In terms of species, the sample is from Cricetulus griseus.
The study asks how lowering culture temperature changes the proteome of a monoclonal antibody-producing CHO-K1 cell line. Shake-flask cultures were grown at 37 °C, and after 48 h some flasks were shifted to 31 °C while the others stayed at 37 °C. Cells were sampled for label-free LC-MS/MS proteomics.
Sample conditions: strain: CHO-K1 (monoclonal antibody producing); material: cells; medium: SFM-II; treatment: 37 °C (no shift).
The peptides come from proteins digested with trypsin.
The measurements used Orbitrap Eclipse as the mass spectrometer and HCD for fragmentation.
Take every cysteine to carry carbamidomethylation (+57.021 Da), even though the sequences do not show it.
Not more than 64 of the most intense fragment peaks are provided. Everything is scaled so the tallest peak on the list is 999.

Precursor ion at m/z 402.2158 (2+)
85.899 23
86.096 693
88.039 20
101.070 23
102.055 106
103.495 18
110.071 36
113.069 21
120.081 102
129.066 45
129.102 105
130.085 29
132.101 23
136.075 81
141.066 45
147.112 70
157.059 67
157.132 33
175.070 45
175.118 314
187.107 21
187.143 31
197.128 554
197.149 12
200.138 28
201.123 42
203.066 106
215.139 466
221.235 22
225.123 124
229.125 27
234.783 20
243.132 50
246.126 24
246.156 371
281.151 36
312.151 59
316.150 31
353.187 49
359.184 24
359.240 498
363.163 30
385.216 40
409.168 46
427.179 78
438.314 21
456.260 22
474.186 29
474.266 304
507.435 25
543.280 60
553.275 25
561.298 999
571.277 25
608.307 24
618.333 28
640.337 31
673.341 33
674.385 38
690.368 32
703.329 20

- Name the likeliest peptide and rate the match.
    ELSDLAR [99%]

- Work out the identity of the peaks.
  175.118 y1, 246.156 y2, 359.240 y3, 474.266 y4, 561.298 y5, 281.151 y5++, 674.385 y6, 243.132 b2, 456.260 y4-H2O, 225.123 b2-H2O, 312.151 b3-H2O, 427.179 b4-H2O, 102.055 a1, 215.139 a2, 175.070 int(SD-CO), 201.123 int(LS), 203.066 int(SD), 316.150 int(LSD), 86.096 imm L/I, 88.039 imm D

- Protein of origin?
  E2 ubiquitin-conjugating enzyme (H671_1g2193, A0A061IK13), residues 9 to 15; number of other genes with the same peptide: 1.

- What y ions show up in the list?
  y1, y2, y3, y4, y5 and y6.

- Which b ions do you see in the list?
  b2.